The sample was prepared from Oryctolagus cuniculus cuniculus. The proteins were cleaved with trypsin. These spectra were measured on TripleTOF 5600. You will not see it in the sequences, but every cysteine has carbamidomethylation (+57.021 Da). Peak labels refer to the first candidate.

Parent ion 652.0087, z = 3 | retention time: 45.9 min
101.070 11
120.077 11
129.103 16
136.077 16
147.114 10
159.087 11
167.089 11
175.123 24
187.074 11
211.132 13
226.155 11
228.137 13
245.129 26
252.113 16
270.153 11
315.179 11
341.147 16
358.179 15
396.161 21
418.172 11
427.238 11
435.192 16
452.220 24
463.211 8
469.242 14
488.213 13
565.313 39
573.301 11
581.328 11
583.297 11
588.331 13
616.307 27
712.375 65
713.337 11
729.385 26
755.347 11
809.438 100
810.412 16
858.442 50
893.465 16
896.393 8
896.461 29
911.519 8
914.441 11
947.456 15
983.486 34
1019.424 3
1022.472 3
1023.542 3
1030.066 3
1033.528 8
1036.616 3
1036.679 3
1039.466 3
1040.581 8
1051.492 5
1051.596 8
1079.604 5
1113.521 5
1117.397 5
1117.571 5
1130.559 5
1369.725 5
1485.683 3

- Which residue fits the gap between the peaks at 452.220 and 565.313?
  Difference 113.093, in line with leucine or isoleucine (L/I) (residue mass 113.084).

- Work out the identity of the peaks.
  y3	452.220
y4	565.313
y5	712.375
y6	809.438
y7	896.461
y8	983.486
b2	226.155
b4	469.242
b5	616.307
b6	729.385
b7	858.442
b10^2+	573.301
y3-NH3	435.192
internal PF	245.129
internal PDQ	341.147
internal PDQF	488.213
immonium Q	101.070
immonium Y	136.077

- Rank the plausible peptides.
  KPDQFLEISSPFLNYR
Confidence in the match: high, 99%

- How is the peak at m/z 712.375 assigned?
  The peak at m/z 712.375 is y5: the last 5 residues (FLNYR), charge 1+.

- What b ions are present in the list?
  b2, b4, b5, b6, b7 and b10.

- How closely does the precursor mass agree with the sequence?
  With a calculated m/z of 652.0071, the error comes to +2.4 ppm.

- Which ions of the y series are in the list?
  y3, y4, y5, y6, y7 and y8.